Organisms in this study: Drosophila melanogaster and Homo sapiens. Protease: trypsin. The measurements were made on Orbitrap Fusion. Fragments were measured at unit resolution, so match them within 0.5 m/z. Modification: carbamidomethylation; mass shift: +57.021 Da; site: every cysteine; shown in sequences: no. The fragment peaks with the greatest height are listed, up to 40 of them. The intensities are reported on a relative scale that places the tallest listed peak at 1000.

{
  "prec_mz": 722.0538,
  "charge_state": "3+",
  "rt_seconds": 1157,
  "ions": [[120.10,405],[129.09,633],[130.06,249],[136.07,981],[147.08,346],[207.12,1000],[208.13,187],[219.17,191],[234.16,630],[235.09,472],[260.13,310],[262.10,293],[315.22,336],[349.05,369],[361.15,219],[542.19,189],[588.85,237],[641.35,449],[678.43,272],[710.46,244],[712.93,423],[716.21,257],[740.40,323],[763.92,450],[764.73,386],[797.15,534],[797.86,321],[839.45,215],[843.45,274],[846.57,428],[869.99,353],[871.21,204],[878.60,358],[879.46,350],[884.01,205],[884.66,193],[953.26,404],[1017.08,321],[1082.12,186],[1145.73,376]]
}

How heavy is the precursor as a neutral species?
It is 2163.140 Da, since (m/z − 1.00728) × 3 gives that value.

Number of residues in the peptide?
Residue count: 20.

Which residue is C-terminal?
Residue: lysine (K).

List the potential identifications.
MQTGHVEVEADKVVVLNPAK (prob. 99%)

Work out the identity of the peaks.
147.08 is y1, 315.22 is y3, 641.35 is y6, 740.40 is y7, 839.45 is y8, 953.26 is y18^2, 1017.08 is y19^2, 678.43 is y19^3, 260.13 is b2, 361.15 is b3, 712.93 is b13^2, 129.09 is y1-H2O, 716.21 is precursor-H2O^3

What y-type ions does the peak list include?
y1, y3, y6, y7, y8, y18 and y19.

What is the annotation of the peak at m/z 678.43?
The ion y19^3 accounts for m/z 678.43: the last 19 residues (QTGHVEVEADKVVVLNPAK), charge 3+.

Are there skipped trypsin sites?
1, namely after K12.

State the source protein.
Aspartyl-tRNA synthetase, mitochondrial, isoform D (AspRS-m, M9PDL2, Drosophila melanogaster), residues 545 to 564.